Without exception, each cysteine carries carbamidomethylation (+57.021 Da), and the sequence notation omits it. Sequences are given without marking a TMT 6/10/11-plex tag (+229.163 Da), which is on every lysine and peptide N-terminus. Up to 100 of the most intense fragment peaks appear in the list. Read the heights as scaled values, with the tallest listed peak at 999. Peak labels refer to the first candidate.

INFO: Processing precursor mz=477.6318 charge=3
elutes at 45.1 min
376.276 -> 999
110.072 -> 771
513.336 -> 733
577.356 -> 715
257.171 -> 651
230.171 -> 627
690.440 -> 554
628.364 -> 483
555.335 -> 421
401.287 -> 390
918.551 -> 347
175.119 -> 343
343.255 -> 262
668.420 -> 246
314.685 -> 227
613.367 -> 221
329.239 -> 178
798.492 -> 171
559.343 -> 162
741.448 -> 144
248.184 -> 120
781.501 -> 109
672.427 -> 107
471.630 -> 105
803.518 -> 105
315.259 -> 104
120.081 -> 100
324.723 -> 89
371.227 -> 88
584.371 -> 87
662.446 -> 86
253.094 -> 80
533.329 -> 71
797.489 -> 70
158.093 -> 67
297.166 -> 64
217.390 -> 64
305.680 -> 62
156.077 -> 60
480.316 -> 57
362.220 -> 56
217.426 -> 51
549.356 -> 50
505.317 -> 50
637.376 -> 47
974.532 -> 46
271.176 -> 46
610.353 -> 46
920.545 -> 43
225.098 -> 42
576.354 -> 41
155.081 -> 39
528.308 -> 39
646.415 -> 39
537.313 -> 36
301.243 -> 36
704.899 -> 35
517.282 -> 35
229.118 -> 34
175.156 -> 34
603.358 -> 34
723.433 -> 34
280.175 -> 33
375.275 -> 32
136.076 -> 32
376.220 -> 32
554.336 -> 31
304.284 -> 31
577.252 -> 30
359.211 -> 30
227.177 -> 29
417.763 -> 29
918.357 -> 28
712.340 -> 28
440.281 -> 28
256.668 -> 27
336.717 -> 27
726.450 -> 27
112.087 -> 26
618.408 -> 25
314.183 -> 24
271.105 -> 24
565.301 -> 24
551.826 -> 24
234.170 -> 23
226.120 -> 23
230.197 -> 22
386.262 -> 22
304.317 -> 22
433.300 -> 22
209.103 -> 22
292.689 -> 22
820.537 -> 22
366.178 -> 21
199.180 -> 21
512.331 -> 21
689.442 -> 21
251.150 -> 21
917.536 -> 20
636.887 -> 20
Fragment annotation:
110.072	imm(H)
120.081	imm(F)
199.180	internal LL-CO
225.098	internal DH-CO
227.177	internal LL
229.118	internal LD
230.171	whole tag
253.094	internal DH
257.171	y2^2
301.243	a1
305.680	y3-H2O^2
314.685	y3^2
329.239	b1
362.220	y4-H2O^2
366.178	internal LDH
371.227	y4^2
376.276	y1
471.630	precursor-H2O^3
513.336	y2
528.308	b7^2
549.356	a3
551.826	y7^2
559.343	b3-H2O
577.356	b3
610.353	y3-H2O
628.364	y3
662.446	a4
672.427	b4-H2O
690.440	b4
723.433	y4-H2O
741.448	y4
803.518	b5
918.551	b6
Assignment: VFTLLDHK
Certainty: 0.99
Chemical formula: C62[13C]8H113N13[15N]2O16 | Error: +2.6 ppm | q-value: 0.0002 | Observed mass: 1429.874 Da

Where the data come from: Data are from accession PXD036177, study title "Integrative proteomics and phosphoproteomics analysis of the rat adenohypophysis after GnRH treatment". The sample material stems from Rattus norvegicus. Sample conditions: material: adenohypophysis; multiplexed conditions: negative control and GnRH (gonadorelin) treated. Proteins were subjected to digestion with trypsin. Which instrument and fragmentation? Q Exactive HF and HCD.